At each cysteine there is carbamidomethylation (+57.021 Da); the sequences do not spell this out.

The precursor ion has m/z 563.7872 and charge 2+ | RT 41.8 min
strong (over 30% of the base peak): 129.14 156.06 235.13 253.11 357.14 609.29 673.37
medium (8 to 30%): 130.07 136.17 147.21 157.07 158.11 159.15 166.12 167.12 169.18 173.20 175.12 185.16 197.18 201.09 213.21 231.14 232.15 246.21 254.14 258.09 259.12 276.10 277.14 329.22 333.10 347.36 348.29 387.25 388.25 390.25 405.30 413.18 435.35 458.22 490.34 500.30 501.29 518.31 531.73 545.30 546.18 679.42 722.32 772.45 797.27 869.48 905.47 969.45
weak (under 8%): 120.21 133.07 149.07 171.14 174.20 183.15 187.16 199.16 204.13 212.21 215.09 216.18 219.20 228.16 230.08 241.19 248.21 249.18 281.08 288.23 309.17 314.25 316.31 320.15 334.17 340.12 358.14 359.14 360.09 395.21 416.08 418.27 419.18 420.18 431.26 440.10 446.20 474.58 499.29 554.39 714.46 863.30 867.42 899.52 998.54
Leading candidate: KFEIPVCPH
How sure: confident, 99%
Chemical formula: C52H79N13O13S
Mass error: -3.8 ppm
Intensity explained: 27%
Bonds covered: 7 of 8
Protein: Mitochondrial enolase superfamily member 1 (ENOSF1, Q7L5Y1)
Location: 347-355
Protein's organism: Homo sapiens
Precursor neutral mass: 1125.560 Da
Residues whose order the peaks leave open: P5-V6
Explained peaks: 120.21: Imm-F, 156.06: y1, 235.13: y2-18, 248.21: a2, 253.11: y2, 258.09: b2-18, 276.10: b2, 387.25: b3-18, 395.21: y3-18, 405.30: b3, 413.18: y3, 490.34: a4, 500.30: b4-18, 518.31: b4, 609.29: y5, 714.46: b6, 722.32: y6, 998.54: y8

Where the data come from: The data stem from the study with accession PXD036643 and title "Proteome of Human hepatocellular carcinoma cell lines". The origin of the sample is Homo sapiens. Recorded for this sample: run type: fraction series; strain: HCCLM3; material: cultured cells; health: hepatocellular carcinoma; medium: DMEM with 10% fetal bovine serum; extract: whole-cell lysate tryptic peptides, high-pH reversed-phase fractionated; fraction: 4. The sample was digested using trypsin. Note that the data were acquired on Q Exactive HF with HCD fragmentation. Fragments were measured at unit resolution, so match them within 0.5 m/z.